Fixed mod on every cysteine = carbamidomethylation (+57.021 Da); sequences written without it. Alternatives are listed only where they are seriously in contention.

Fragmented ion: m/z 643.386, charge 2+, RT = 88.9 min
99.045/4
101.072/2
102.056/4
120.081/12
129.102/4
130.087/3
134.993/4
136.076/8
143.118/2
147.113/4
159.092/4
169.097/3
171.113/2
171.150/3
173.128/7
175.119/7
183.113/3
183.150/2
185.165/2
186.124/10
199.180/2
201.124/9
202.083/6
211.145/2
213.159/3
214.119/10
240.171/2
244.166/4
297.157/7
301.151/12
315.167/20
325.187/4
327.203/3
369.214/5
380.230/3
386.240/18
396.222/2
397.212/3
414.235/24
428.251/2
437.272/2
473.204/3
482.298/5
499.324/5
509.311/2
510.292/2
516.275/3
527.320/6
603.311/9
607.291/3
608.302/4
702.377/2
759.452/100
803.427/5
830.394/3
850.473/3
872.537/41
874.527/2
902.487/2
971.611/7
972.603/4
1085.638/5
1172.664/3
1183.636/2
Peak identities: y1+ at 175.119, y6+ at 759.452, y6++ at 380.230, y7+ at 872.537, y8+ at 971.611, y9+ at 1085.638, b2+ at 201.124, b3+ at 315.167, b4+ at 414.235, b5+ at 527.320, b2-H2O+ at 183.113, b3-H2O+ at 297.157, b4-H2O+ at 396.222, b4-NH3+ at 397.212, b5-H2O+ at 509.311, b5-NH3+ at 510.292, a2+ at 173.128, a4+ at 386.240, a5+ at 499.324, internal LP-CO at 183.150, internal VL-CO at 185.165, internal NV-CO at 186.124, internal SN at 202.083, internal LP at 211.145, internal VL at 213.159, internal NV at 214.119, internal SNV at 301.151, internal PLN at 325.187, internal NVL at 327.203, immonium F at 120.081
Best candidate: LSNVLPLNFLR
Confidence: 0.99
Matched intensity: 74%
Bonds covered: 5 of 10
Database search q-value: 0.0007
From protein: Major sperm protein (WBGene00098124, A0A2A6BLN1)
Organism: Pristionchus pacificus
Precursor neutral mass: 1284.757 Da
Order not fixed by the main ion series: L1-S2, P6-L10

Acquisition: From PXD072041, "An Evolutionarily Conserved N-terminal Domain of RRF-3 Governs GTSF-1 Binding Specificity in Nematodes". Organisms in this study: Caenorhabditis briggsae and Pristionchus pacificus. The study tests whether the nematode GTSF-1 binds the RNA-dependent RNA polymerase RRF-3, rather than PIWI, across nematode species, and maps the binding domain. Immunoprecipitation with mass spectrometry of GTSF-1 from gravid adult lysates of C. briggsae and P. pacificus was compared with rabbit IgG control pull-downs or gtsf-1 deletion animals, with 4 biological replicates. Sample details: material: whole animals (gravid adults); genotype: wild type; treatment: IgG control (rabbit IgG); time: adult; extract: immunoprecipitation. Proteins were subjected to digestion with trypsin. Spectra were acquired by HCD fragmentation; the instrument was Q Exactive Plus.